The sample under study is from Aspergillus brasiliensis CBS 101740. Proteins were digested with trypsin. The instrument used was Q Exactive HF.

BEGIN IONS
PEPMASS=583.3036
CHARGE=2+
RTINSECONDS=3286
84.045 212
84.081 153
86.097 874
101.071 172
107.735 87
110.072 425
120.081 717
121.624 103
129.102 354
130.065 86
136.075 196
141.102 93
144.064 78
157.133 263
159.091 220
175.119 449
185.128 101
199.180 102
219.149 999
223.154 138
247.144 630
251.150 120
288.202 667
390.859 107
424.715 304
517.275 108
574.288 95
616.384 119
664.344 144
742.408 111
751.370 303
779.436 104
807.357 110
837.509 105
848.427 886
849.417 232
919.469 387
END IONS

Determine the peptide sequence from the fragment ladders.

Neutral precursor mass: 1164.593 Da, from m/z 583.3036 at charge 2+.

y ions read from the C-terminal end; the starting point is water plus a proton (19.018):
y1 175.119: +156.101 = R
y2 288.202: +113.083 = L/I
y4 517.275: +229.073 = maybe D + N; order not shown
y5 664.344: +147.069 = F
y6 751.370: +87.026 = S
y7 848.427: +97.057 = P
y8 919.469: +71.042 = A
Subtracting the last y ion from MH+: 246.13 = maybe F + V; order not shown

Combined: [gap 246.13]APSF[gap 229.073]LR. These steps give only the mass of each gap. I and L are not distinguished.

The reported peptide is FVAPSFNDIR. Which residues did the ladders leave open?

FV accounts for the 246.13 gap (calc. 246.137).
ND accounts for the 229.073 gap (calc. 229.070).
Total: 1164.593 Da calculated, 1164.593 Da from the precursor.

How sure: near certain
Fragment ions: 86.10 imm L/I, 120.08 imm F, 175.12 y1, 219.15 a2, 247.14 b2, 288.20 y2, 424.72 y7^2+, 517.28 y4, 574.29 parent-H2O^2+, 664.34 y5, 751.37 y6, 848.43 y7, 919.47 y8